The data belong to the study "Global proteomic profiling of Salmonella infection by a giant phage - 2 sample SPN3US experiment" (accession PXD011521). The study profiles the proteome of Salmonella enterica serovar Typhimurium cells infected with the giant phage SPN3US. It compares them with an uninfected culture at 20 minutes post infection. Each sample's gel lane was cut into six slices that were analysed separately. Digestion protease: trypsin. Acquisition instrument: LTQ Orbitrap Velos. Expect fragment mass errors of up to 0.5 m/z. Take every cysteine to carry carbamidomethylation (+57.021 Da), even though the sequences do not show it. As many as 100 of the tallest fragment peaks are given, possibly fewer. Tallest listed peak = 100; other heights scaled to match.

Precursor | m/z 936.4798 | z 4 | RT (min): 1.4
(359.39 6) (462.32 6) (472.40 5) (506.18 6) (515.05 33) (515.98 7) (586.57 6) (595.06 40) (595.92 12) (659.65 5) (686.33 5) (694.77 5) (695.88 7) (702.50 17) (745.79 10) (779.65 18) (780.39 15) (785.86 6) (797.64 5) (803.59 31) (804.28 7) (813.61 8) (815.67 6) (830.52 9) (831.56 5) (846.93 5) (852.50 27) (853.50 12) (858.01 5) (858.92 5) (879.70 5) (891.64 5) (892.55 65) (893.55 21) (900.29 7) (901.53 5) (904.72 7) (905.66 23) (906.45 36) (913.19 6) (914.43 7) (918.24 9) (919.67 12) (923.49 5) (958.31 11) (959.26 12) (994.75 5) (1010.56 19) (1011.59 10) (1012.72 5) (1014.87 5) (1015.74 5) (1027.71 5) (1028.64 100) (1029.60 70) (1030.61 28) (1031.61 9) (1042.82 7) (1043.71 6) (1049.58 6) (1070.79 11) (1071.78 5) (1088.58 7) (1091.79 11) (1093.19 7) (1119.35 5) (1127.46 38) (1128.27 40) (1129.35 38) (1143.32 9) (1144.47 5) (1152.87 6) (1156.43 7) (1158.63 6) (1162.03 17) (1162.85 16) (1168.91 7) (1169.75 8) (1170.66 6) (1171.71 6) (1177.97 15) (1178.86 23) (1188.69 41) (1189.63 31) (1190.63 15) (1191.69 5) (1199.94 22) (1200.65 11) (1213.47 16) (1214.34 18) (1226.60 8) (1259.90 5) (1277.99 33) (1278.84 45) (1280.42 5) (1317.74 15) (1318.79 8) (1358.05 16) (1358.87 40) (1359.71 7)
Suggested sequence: GNVVNLSLGFSHPVDHQ(deam)LPAGITAECPTQTEIVLK - low, 50% / GNVVNLSLGFSHPVDHQLPAGITAECPTQTEIVLK as its M+1 isotope - very low, 15% / GNVVN(deam)LSLGFSHPVDHQLPAGITAECPTQTEIVLK - very low, 10% / GN(deam)VVNLSLGFSHPVDHQLPAGITAECPTQTEIVLK - very low, 10%
Measured neutral mass: 3741.890 Da
What each peak is (top candidate): 359.39 is y3, 472.40 is y4, 515.05 is y9++, 595.06 is y10++, 702.50 is y6, 780.39 is b8-NH3, 797.64 is b8, 830.52 is y7, 831.56 is y7 isotope, 852.50 is b25+++, 1010.56 is y9-H2O, 1011.59 is y9-H2O isotope, 1028.64 is y9, 1029.60 is y9 isotope, 1088.58 is b11, 1127.46 is b22++, 1162.03 is y21++ or b33+++, 1177.97 is b23++, 1188.69 is y10, 1189.63 is y10 isotope, 1199.94 is b34+++, 1213.47 is b24++, 1277.99 is b25++, 1317.74 is y11, 1318.79 is y11 isotope, 1358.05 is b26++